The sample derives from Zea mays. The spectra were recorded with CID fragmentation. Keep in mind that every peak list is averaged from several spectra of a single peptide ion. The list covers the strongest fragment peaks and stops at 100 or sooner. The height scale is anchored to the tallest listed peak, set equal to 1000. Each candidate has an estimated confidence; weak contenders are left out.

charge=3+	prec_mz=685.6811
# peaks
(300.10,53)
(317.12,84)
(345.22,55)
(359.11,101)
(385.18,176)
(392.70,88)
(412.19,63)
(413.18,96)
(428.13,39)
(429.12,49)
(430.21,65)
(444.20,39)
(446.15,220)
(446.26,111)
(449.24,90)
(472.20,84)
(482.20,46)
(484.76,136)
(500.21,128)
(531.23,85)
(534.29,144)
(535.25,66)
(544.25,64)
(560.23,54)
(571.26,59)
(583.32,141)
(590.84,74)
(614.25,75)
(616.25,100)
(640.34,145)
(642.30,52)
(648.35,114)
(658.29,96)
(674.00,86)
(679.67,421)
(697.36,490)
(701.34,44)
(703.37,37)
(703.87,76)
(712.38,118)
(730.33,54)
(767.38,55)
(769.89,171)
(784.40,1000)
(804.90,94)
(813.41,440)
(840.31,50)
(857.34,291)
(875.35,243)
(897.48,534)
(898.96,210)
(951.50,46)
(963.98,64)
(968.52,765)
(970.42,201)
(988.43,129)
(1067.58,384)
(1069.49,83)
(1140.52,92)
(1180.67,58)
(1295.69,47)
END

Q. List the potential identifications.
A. QMGLSDQDIVALSGGHTLGR - firm, 99%

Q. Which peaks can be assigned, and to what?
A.
- b3-NH3+, 300.10
- b3+, 317.12
- y3+, 345.22
- int. DQD, 359.11
- y8++, 392.70
- b4-H2O+, 412.19
- b4-NH3+, 413.18
- b4+, 430.21
- int. LSDQ, 444.20
- int. SDQD, 446.15
- y4+, 446.26
- y9++, 449.24
- int. DQDI, 472.20
- y10++, 484.76
- b5-NH3+, 500.21
- y11++, 534.29
- y5+, 583.32
- y12++, 590.84
- b6-H2O+, 614.25
- y6+, 640.34
- y13++, 648.35
- prec-H2O+++, 679.67
- y7+, 697.36
- y14-H2O++, 703.37
- y14-NH3++, 703.87
- y14++, 712.38
- y8-NH3+, 767.38
- y15++, 769.89
- y8+, 784.40
- y16-NH3++, 804.90
- y16++, 813.41
- b8-H2O+, 857.34
- b8+, 875.35
- y9+, 897.48
- y19++, 963.98
- y10+, 968.52
- b9-H2O+, 970.42
- b9+, 988.43
- y11+, 1067.58
- b10-H2O+, 1069.49
- b11-H2O+, 1140.52
- y12+, 1180.67
- y13+, 1295.69

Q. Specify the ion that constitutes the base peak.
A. The ion observed at m/z 784.40 is y8+. It represents the last 8 residues (SGGHTLGR), charge 1+.

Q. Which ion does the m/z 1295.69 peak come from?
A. The ion at m/z 1295.69 is y13+, corresponding to the last 13 residues (DIVALSGGHTLGR), charge 1+.

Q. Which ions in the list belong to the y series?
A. y3, y4, y5, y6, y7, y8, y9, y10, y11, y12, y13, y14, y15, y16 and y19.